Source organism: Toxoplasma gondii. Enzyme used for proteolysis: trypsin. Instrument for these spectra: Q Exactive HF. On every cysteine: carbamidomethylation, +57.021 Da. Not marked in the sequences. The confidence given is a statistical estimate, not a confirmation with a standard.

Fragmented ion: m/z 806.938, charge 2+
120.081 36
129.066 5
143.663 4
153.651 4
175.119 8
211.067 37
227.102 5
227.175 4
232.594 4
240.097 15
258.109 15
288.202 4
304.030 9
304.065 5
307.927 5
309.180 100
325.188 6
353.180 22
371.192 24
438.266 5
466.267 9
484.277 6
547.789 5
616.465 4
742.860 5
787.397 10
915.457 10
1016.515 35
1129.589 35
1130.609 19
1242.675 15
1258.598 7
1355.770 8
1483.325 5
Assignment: EQLILTQQQNELR
How sure: confident, 99%
Elemental formula: C68H117N21O24
Intensity explained: 45%
Protein: FUSE-binding protein 2 / KH-type splicing regulatory protein (FUBP2, A0A125YI48)
Order not shown by the fragments: E1-Q2, Q8-E11
Assigned peaks: 1016.515 (y8) | 1129.589 (y9) | 371.192 (b3) | 353.180 (b3-H2O) | 240.097 (b2-H2O) | 1242.675 (y10) | 258.109 (b2) | 915.457 (y7) | 787.397 (y6) | 466.267 (b4-H2O) | 1355.770 (y11) | 175.119 (y1) | 484.277 (b4) | 227.175 (int LI) | 288.202 (y2)